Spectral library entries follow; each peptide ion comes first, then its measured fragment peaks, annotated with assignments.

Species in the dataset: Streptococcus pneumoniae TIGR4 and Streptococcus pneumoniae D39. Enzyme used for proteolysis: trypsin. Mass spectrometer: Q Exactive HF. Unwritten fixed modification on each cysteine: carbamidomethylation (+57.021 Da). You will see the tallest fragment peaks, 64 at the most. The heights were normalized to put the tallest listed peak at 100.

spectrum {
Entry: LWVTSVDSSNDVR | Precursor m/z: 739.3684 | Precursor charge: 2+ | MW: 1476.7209
#Mass	Intensity	Annotation
274.1870	100	y2
141.1018	84
1079.5048	73	y10
272.1748	72	a2
1178.5741	46	y11
677.3173	46	y6
187.0862	40
978.4389	39	y9
792.3481	37	y7
1179.5570	23
159.0909	22	imm W
175.1188	21	y1
301.1733	18
891.3987	17
979.4553	16
130.0661	14
132.0810	12
1081.5203	11
282.1789	11
258.1574	10	int WV-CO
201.1241	9	int VT
113.1078	9
142.1034	8
286.1526	7	int WV
399.2397	7	b3
389.2121	7	y3
270.1412	6
642.3430	5
}
ID confidence: very strong